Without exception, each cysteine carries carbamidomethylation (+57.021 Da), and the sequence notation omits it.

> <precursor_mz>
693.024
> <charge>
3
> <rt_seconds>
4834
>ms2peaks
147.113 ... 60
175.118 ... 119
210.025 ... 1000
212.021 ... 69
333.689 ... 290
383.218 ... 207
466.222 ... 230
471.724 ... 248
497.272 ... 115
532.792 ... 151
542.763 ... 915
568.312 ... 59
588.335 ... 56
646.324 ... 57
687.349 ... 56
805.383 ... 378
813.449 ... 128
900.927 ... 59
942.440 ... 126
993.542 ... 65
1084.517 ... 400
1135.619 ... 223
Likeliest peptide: GRLTTHVLDAAHGCPGSSIK (fairly high, 90%)
Mods: only the fixed ones
Molecular formula: C87H145N29O28S
Monoisotopic mass: 2076.0535 Da
Intensity explained: 68%
Bond coverage: 8 of 19
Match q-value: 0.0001
From protein: 5-hydroxyisourate hydrolase (pucM, Q88F14)
Residues: 2-21
Species: Pseudomonas putida
Measured neutral mass: 2076.050 Da
Order not shown by the fragments: G1-H6, L8-D9, G13-C14, P15-I19
Peak labels: y1 (147.113), b6^2+ (333.689), b7^2+ (383.218), y9^2+ (471.724), b9^2+ (497.272), b10^2+ (532.792), y11^2+ (542.763), b11^2+ (568.312), y6 (588.335), precursor-17^3+ (687.349), y8 (805.383), b18-17^2+ (900.927), y9 (942.440), b9 (993.542), y11 (1084.517), b11 (1135.619)

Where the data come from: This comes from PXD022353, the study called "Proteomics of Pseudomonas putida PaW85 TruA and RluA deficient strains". The analysed material came from Pseudomonas putida KT2440. The sample: strain: PaW85 (KT2440 isogenic); material: whole cells; genotype: truA deletion; medium: M9 glucose + casamino acids; time: mid-log phase. Peptides were produced with trypsin as the protease. Instrument used: LTQ Orbitrap XL.